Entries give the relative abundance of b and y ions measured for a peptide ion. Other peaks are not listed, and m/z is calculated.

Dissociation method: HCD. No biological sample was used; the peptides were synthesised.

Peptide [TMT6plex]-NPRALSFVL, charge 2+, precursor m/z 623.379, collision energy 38
1114.657(3) b8+, 1015.589(27) b7+,
902.546(30) y8+, 868.520(14) b6+,
781.488(9) b5+, 597.367(5) b3+,
557.832(77) b8++, 508.298(100) b7++,
434.764(37) b6++, 403.250(2) y7++,
391.248(9) b5++, 344.213(36) b1+,
334.706(6) b4++, 231.170(23) y2+,
132.102(14) y1+

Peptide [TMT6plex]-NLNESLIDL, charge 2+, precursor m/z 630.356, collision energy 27
1128.610(9) b8+, 1013.583(30) b7+,
900.499(100) b6+, 787.415(39) b5+,
700.383(14) b4+, 571.340(4) b3+,
457.297(2) b2+, 360.213(9) y3+,
344.213(1) b1+, 247.129(34) y2+,
132.102(7) y1+

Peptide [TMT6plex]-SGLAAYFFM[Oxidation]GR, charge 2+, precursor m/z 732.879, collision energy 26
1233.618(18) b9+, 1148.556(35) y10+,
1086.582(61) b8+, 978.450(85) y8+,
939.514(70) b7+, 907.413(38) y7+,
836.376(41) y6+, 792.445(66) b6+,
673.313(21) y5+, 629.382(81) b5+,
558.345(62) b4+, 487.308(100) b3+,
374.224(29) b2+, 317.202(48) b1+,
232.140(25) y2+, 175.119(36) y1+

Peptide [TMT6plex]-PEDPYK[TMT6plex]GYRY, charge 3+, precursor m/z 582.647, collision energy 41
1175.641(7) y7+, 1078.588(2) y6+,
915.525(3) y5+, 831.409(2) b5+,
704.879(4) b8++, 668.345(4) b4+,
623.348(7) b7++, 594.837(5) b6++,
588.324(72) y7++, 571.292(100) b3+,
558.267(5) y4+, 539.798(1) y6++,
458.266(2) y5++, 456.266(16) b2+,
338.182(2) y2+, 182.081(2) y1+

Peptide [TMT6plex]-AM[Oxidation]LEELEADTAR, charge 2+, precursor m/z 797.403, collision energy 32
1419.688(4) b11+, 1348.650(3) b10+,
1293.599(4) y11+, 1247.603(23) b9+,
1146.564(16) y10+, 1132.576(4) b8+,
1061.539(14) b7+, 1033.480(15) y9+,
932.496(11) b6+, 904.437(15) y8+,
819.412(17) b5+, 775.394(23) y7+,
690.369(9) b4+, 561.327(5) b3+,
533.268(29) y5+, 462.231(5) y4+,
448.243(9) b2+, 347.204(100) y3+,
301.207(29) b1+, 246.156(6) y2+,
175.119(35) y1+